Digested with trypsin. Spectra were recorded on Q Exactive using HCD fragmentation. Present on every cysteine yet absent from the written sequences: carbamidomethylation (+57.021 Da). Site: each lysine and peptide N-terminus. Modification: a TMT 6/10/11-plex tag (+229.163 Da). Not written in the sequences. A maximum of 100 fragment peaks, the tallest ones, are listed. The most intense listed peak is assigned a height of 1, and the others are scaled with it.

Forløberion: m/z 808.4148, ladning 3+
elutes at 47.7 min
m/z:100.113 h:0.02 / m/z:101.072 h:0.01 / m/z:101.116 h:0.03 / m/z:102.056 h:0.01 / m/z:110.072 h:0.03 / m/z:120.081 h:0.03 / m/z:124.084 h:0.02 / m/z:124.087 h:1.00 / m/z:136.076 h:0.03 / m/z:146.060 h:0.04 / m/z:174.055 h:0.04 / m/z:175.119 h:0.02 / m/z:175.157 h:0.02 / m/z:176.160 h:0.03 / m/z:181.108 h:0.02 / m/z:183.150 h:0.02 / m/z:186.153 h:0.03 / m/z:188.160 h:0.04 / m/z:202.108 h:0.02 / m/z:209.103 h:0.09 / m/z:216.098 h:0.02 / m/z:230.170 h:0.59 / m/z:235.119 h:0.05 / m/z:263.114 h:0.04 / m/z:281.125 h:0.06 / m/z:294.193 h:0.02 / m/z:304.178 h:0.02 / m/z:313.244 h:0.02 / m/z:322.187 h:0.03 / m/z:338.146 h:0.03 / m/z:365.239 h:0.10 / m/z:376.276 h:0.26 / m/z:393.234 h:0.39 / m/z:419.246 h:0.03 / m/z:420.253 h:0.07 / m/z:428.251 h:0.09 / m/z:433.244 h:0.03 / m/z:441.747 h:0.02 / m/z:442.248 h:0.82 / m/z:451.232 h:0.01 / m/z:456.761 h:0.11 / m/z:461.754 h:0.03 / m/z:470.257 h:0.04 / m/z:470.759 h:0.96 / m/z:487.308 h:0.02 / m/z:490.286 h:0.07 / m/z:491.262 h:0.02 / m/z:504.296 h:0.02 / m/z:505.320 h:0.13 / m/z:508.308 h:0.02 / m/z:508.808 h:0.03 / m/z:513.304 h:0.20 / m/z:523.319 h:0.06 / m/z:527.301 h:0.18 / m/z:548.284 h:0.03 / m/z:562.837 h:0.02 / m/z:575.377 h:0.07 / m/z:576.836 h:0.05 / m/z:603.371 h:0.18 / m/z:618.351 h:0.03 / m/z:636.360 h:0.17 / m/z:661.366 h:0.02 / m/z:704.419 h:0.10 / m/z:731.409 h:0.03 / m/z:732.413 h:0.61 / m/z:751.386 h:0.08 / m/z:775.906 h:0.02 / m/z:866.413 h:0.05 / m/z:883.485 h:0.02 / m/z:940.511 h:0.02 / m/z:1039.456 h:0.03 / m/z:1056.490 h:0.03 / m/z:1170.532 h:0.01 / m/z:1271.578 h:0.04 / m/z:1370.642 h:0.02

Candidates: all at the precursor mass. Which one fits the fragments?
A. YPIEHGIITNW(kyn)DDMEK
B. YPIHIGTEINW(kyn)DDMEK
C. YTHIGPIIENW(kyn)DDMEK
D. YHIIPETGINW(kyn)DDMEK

A fits best. b and y ions matched to peaks: 13 for A, 10 for B, 9 for C and 9 for D.

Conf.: 90%
Labelled peaks: 102.056 = E immonium, 110.072 = H immonium, 136.076 = Y immonium, 230.170 = intact tag, 365.239 = a1, 376.276 = y1, 393.234 = b1, 487.308 = y2-H2O, 490.286 = b2, 505.320 = y2, 575.377 = a3, 576.836 = b8++, 603.371 = b3, 618.351 = y3-H2O, 636.360 = y3, 704.419 = a4, 732.413 = b4, 751.386 = y4, 866.413 = y5, 1039.456 = y6-NH3, 1056.490 = y6, 1170.532 = y7, 1271.578 = y8